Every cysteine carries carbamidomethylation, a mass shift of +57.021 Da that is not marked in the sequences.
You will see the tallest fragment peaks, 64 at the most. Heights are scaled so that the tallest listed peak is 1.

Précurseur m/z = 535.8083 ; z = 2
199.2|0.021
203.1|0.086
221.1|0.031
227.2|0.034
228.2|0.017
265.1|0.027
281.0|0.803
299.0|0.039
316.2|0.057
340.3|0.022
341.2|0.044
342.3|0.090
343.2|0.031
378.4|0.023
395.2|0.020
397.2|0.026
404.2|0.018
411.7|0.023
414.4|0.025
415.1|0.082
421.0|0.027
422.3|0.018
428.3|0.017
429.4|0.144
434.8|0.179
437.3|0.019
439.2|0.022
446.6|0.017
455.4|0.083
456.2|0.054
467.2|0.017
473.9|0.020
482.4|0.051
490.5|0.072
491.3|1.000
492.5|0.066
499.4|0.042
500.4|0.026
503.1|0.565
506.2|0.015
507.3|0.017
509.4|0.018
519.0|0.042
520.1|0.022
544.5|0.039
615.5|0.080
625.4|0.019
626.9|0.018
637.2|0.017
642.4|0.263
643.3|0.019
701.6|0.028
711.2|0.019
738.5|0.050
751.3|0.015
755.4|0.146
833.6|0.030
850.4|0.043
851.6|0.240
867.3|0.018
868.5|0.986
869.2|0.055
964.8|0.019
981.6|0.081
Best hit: LDNLADLLLA
Confidence: 0.99
Error: +0.1 ppm
Matched intensity: 38%
Bonds covered: 6 of 9
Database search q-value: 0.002
From protein: P146 adhesin like-protein, p97 paralog (p146, Q5ZZM3)
Neutral mass: 1069.602 Da
Peak annotations:
199.2|0.021 "unassigned"
203.1|0.086 "y2"
221.1|0.031 "unassigned"
227.2|0.034 "unassigned"
228.2|0.017 "unassigned"
265.1|0.027 "unassigned"
281.0|0.803 "unassigned"
299.0|0.039 "unassigned"
316.2|0.057 "y3"
340.3|0.022 "unassigned"
341.2|0.044 "unassigned"
342.3|0.090 "unassigned"
343.2|0.031 "unassigned"
378.4|0.023 "unassigned"
395.2|0.020 "unassigned"
397.2|0.026 "unassigned"
404.2|0.018 "unassigned"
411.7|0.023 "unassigned"
414.4|0.025 "unassigned"
415.1|0.082 "unassigned"
421.0|0.027 "unassigned"
422.3|0.018 "unassigned"
428.3|0.017 "unassigned"
429.4|0.144 "y4"
434.8|0.179 "unassigned"
437.3|0.019 "unassigned"
439.2|0.022 "b4-NH3"
446.6|0.017 "unassigned"
455.4|0.083 "unassigned"
456.2|0.054 "b4"
467.2|0.017 "unassigned"
473.9|0.020 "unassigned"
482.4|0.051 "unassigned"
490.5|0.072 "unassigned"
491.3|1.000 "unassigned"
492.5|0.066 "unassigned"
499.4|0.042 "a5"
500.4|0.026 "unassigned"
503.1|0.565 "unassigned"
506.2|0.015 "unassigned"
507.3|0.017 "unassigned"
509.4|0.018 "unassigned"
519.0|0.042 "unassigned"
520.1|0.022 "unassigned"
544.5|0.039 "y5"
615.5|0.080 "y6"
625.4|0.019 "unassigned"
626.9|0.018 "unassigned"
637.2|0.017 "unassigned"
642.4|0.263 "b6"
643.3|0.019 "b6 isotope"
701.6|0.028 "unassigned"
711.2|0.019 "unassigned"
738.5|0.050 "b7-NH3"
751.3|0.015 "unassigned"
755.4|0.146 "b7"
833.6|0.030 "unassigned"
850.4|0.043 "b8-H2O"
851.6|0.240 "b8-NH3"
867.3|0.018 "unassigned"
868.5|0.986 "b8"
869.2|0.055 "unassigned"
964.8|0.019 "unassigned"
981.6|0.081 "b9"

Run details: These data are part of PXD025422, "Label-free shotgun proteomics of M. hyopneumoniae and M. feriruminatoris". Species in the dataset: Mesomycoplasma hyopneumoniae 232 and Mycoplasma feriruminatoris. Experimental condition: strain: 232; material: cells; medium: Hayflick medium without glucose with 0.5% sodium pyruvate; time: 48 h growth. Cleavage enzyme: trypsin. Mass spectrometer: LTQ Orbitrap Velos. Fragmentation method: CID. Fragments were measured at unit resolution, so match them within 0.5 m/z.